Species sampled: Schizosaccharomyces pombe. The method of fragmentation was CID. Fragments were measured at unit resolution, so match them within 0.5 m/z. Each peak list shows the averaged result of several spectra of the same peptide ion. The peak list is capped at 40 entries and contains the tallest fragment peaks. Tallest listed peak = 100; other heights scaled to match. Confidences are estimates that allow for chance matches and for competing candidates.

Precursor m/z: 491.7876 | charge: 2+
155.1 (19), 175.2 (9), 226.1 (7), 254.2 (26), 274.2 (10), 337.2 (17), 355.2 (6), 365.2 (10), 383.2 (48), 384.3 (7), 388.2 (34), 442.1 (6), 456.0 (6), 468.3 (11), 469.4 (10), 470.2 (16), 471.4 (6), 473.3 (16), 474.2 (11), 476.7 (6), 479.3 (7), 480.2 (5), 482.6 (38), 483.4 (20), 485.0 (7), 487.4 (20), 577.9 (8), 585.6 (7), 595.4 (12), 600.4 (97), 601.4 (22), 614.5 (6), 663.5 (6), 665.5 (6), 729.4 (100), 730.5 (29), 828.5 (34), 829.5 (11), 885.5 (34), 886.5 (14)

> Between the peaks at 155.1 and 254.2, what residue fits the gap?
Gap: 99.1 | Match: valine (V) | Residue mass: 99.1

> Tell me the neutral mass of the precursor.
The neutral mass is 981.561 Da, from (m/z − 1.00728) × 2.

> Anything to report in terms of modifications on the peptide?
The answer is no.

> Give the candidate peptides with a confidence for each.
  PGVEIVNVR 99%

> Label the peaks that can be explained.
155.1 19 b2
175.2 9 y1
226.1 7 a3
254.2 26 b3
274.2 10 y2
337.2 17 unassigned
355.2 6 a4
365.2 10 b4-H2O or y6++
383.2 48 b4
384.3 7 b4 iso1
388.2 34 y3
442.1 6 unassigned
456.0 6 unassigned
468.3 11 a5
469.4 10 unassigned
470.2 16 y4-NH3
471.4 6 y4-NH3 iso1
473.3 16 unassigned
474.2 11 unassigned
476.7 6 unassigned
479.3 7 b5-NH3
480.2 5 unassigned
482.6 38 precursor-H2O++
483.4 20 unassigned
485.0 7 unassigned
487.4 20 y4
577.9 8 unassigned
585.6 7 unassigned
595.4 12 b6
600.4 97 y5
601.4 22 y5 iso1
614.5 6 unassigned
663.5 6 unassigned
665.5 6 unassigned
729.4 100 y6
730.5 29 y6 iso1
828.5 34 y7
829.5 11 y7 iso1
885.5 34 y8
886.5 14 y8 iso1

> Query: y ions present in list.
y1, y2, y3, y4, y5, y6, y7 and y8.

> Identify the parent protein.
Large ribosomal subunit protein uL4B (rpl401, Q9P784), residues 225 to 233 (other genes whose proteins hold it: 1).

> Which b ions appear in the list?
b2, b3, b4 and b6.